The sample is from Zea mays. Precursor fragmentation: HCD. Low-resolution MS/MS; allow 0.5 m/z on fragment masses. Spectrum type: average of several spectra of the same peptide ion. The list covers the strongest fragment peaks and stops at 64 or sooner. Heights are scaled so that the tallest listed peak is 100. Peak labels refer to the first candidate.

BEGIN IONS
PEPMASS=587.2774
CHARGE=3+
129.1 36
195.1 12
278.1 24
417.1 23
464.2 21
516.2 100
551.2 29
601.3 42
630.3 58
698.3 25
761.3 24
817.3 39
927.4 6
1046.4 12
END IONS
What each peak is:
y2+ 278.1
y4+ 464.2
y6+ 698.3
y8+ 927.4
b4+ 516.2
y3-H2O++ 195.1
a5+ 601.3
a1+ or y1-H2O+ 129.1
b3+ or b7++ 417.1
Interpretation: REMVIM[Oxidation]GTQYAGEMK 75%; REMVIMGTQYAGEM[Oxidation]K 10%
Source protein: Phosphoenolpyruvate carboxykinase (ATP) (Q9SLZ0)
Protein positions: 314-328
Organism: Zea mays